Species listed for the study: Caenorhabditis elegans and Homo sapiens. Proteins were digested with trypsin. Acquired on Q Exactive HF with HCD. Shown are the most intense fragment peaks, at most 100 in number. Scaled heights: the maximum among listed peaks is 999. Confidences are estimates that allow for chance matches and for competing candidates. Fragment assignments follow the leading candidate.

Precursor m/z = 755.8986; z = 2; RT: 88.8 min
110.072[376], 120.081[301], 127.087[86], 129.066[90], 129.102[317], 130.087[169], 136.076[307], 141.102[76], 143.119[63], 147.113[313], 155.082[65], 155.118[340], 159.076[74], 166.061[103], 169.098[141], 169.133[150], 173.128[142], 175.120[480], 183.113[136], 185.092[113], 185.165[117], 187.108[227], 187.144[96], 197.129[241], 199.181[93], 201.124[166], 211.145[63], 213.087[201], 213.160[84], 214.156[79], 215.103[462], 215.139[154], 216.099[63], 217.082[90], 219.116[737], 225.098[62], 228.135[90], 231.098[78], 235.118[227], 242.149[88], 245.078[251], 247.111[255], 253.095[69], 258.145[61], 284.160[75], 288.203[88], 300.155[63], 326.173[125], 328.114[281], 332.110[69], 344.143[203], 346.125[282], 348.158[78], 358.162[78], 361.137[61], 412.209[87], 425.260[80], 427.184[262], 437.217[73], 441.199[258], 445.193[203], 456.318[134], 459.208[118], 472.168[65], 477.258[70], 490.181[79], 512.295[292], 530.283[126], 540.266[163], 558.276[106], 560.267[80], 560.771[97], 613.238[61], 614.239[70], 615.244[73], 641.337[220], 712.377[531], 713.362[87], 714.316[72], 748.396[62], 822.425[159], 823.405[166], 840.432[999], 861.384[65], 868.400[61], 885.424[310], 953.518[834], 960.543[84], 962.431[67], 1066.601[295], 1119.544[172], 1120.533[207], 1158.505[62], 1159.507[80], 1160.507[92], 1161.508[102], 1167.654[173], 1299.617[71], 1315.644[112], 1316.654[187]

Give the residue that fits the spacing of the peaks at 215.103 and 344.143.
The difference is 129.040, which corresponds to glutamate (E), residue mass 129.043.

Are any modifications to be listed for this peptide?
None.

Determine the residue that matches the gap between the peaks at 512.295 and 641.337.
Peak-to-peak difference 129.042; matches glutamate (E), residue mass 129.043.

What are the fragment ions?
175.120 → y1 +R
288.203 → y2 +L
425.260 → y3 +H
512.295 → y4 +S
641.337 → y5 +E
712.377 → y6 +A
840.432 → y7 +Q
953.518 → y8 +I
477.258 → y8(2+)
1066.601 → y9 +L
1167.654 → y10 +T
215.103 → b2 +VD
344.143 → b3 +E
445.193 → b4 +T
558.276 → b5 +L
822.425 → y7-H2O
823.405 → y7-NH3
412.209 → y7-NH3(2+)
427.184 → b4-H2O
540.266 → b5-H2O
187.108 → a2
530.283 → a5
328.114 → internal-DET-H2O
346.125 → internal-DET
459.208 → internal-DETL
110.072 → imm H

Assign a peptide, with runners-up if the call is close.
VDETLIQAESHLR (99%)